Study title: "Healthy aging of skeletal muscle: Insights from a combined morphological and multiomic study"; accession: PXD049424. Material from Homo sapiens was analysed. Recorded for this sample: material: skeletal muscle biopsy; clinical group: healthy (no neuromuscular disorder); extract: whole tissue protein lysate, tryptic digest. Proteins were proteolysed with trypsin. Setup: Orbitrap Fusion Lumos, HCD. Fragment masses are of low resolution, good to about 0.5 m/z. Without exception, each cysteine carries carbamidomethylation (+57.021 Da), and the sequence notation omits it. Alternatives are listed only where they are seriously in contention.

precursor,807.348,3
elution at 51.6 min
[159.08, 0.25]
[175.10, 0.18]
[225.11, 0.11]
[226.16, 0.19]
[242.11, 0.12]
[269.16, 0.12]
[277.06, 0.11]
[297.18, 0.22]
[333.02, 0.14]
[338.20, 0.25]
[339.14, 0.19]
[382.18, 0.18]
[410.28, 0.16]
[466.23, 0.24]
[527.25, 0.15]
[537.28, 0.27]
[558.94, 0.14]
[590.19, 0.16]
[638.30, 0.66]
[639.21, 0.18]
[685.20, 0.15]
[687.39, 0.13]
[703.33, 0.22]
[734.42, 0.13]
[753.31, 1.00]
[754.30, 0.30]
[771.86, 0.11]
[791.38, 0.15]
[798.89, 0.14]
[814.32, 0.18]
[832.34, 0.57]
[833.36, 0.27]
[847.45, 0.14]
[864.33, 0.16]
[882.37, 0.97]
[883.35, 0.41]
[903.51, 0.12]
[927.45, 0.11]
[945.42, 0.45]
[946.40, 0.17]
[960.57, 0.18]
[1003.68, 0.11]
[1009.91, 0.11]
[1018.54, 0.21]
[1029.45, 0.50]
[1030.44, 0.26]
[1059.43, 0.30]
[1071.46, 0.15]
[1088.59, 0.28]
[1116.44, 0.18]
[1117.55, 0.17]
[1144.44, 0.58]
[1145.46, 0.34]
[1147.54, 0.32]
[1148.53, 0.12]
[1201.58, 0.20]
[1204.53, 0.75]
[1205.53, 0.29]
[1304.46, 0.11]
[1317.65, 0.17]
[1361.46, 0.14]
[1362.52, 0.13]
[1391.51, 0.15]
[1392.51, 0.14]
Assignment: YGMHTLEINGCDFEDTAQYR, probability 99%
PTMs: only the fixed ones
Calculated monoisotopic mass: 2419.0209 Da
Backbone bonds with an ion: 15 of 19
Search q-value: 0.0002
Residues the ladder does not order: Y1-T5
Fragment matches:
175.10	y1
269.16	y4++
338.20	y2
466.23	y3
537.28	y4
558.94	b10++
590.19	b5
638.30	y5
639.21	y5 isotope
685.20	b6-H2O
687.39	b12-H2O++
703.33	b6
753.31	y6
754.30	y6 isotope
814.32	b7-H2O
832.34	b7
833.36	b7 isotope
864.33	y7-H2O
882.37	y7
883.35	y7 isotope
927.45	b8-H2O
945.42	b8
946.40	b8 isotope
1029.45	y8
1030.44	y8 isotope
1059.43	b9
1116.44	b10
1144.44	y9
1145.46	y9 isotope
1304.46	y10
1361.46	y11
1362.52	y11 isotope
1391.51	b12
1392.51	b12 isotope